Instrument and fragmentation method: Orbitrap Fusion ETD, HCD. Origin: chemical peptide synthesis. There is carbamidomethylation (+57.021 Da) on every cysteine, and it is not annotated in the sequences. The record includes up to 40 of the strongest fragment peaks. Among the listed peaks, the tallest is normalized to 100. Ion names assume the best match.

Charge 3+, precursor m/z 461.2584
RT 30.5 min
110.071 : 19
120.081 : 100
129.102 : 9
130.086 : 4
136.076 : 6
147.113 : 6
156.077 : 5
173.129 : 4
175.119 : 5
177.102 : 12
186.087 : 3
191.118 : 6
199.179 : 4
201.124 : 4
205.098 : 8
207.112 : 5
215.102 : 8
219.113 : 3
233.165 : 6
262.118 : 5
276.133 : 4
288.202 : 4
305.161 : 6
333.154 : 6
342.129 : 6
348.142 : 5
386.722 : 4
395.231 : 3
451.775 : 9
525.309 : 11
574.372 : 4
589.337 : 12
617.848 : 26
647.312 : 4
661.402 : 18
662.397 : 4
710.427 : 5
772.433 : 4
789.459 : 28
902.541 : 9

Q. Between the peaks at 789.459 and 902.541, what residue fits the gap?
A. A gap of 113.082 fits leucine or isoleucine (L/I), residue mass 113.084.

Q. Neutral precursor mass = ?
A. 1380.753 Da, from (m/z − 1.00728) × 3.

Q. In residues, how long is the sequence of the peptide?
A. Residue count: 13.

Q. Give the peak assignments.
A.
m/z 175.119: y1
m/z 574.372: y5
m/z 661.402: y6
m/z 789.459: y7
m/z 395.231: y7++
m/z 902.541: y8
m/z 451.775: y8++
m/z 525.309: y9++
m/z 589.337: y11++
m/z 617.848: y12++
m/z 205.098: b2
m/z 262.118: b3
m/z 333.154: b4
m/z 772.433: y7-NH3
m/z 386.722: y7-NH3++
m/z 177.102: a2
m/z 305.161: a4
m/z 186.087: GGA internal
m/z 191.118: AF-CO internal
m/z 219.113: AF internal
m/z 276.133: GAF internal
m/z 120.081: imm F
m/z 662.397: y6 M+1

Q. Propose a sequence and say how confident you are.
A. FGGAFIQSSKLAR (99%)

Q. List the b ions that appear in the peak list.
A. b2, b3 and b4.

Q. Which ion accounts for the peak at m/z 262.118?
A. Peak m/z 262.118 -> b3: the first 3 residues (FGG), charge 1+.